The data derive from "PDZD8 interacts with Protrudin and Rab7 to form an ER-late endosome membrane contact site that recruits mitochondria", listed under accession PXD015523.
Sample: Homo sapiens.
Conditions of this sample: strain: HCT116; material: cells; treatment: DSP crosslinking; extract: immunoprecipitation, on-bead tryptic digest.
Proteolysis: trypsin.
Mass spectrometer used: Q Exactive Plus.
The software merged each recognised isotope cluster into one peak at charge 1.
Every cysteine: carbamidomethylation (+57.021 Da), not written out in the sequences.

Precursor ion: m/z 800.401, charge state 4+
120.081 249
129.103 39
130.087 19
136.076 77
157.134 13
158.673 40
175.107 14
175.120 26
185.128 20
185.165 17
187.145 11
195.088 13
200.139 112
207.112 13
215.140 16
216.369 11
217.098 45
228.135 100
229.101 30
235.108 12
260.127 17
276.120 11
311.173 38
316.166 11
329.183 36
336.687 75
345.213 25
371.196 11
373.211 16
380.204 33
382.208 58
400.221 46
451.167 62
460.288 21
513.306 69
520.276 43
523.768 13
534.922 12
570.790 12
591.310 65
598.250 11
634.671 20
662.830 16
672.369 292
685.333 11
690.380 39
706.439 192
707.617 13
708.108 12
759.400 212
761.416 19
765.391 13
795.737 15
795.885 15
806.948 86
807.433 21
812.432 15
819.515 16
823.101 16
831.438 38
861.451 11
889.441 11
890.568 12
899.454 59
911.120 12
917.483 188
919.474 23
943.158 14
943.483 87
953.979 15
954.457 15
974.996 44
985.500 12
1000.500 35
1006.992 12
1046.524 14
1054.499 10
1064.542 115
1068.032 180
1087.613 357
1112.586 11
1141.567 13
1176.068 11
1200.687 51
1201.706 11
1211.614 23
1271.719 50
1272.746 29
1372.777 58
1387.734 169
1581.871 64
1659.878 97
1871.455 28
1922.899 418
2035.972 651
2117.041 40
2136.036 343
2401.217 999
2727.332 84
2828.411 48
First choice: TLLIMTNNPPPCSITQQDKESASKYFSK - 60%; or something unlisted - 40%
Precursor neutral mass: 3197.575 Da
Fragment matches:
Imm-F: 120.081
y1-H2O: 129.103
y1-NH3: 130.087
Imm-Y: 136.076
a2: 187.145
b2: 215.140
y5^2: 336.687
y6-H2O^2: 371.196
y6^2: 380.204
y9^2: 523.768
y5: 672.369
y6: 759.400
prec-H2O^4: 795.885
y7-H2O: 812.432
y8-H2O: 899.454
y8: 917.483
y9: 1046.524
b19-H2O^2: 1068.032
b20^2: 1141.567
b21-H2O^2: 1176.068
b22-H2O^2: 1211.614
b19-NH3: 2136.036